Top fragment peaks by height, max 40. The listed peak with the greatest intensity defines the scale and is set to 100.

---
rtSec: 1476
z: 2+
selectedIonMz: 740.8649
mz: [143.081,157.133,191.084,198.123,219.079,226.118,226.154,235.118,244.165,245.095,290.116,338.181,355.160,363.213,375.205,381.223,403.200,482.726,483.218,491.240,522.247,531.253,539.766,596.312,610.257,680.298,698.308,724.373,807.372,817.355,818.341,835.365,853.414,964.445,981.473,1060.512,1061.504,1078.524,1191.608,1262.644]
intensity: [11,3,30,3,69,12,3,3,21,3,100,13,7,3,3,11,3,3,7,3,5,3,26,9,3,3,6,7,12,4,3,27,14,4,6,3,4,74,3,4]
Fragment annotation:
244.165 → y2
381.223 → y3
596.312 → y5
724.373 → y6
853.414 → y7
981.473 → y8
491.240 → y8²⁺
1078.524 → y9
539.766 → y9²⁺
1191.608 → y10
1262.644 → y11
219.079 → b2
290.116 → b3
403.200 → b4
226.154 → y2-H2O
363.213 → y3-H2O
964.445 → y8-NH3
482.726 → y8-NH3²⁺
1060.512 → y9-H2O
1061.504 → y9-NH3
531.253 → y9-NH3²⁺
191.084 → a2
375.205 → a4
198.123 → internal-PQ-CO
226.118 → internal-PQ
235.118 → internal-HP
355.160 → internal-PQE
483.218 → internal-PQEQ
698.308 → internal-PQEQSQ
Matches:
1. SMALPQEQSQHPK (confident)
Mods: none | Elemental formula: C62H101N19O21S | Share of listed intensity explained: 84% | Cleavages seen: 9 of 12 | Protein match: Pyrin and HIN domain-containing protein 1 (PYHIN1, Q6K0P9) | Organism: Homo sapiens | Precursor neutral mass: 1479.715 Da | Order taken from the database: S1-M2, S9-Q10, P12-K13

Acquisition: This sample is of Homo sapiens origin. The sample: clinical group: histologically normal; time: adult; material: CD8+ T cells; extract: basic reversed-phase peptide fractionation; method: basic reversed-phase fractionation, LTQ Orbitrap Elite; fraction: 22. Digestion: trypsin. Ion dissociation was performed by HCD.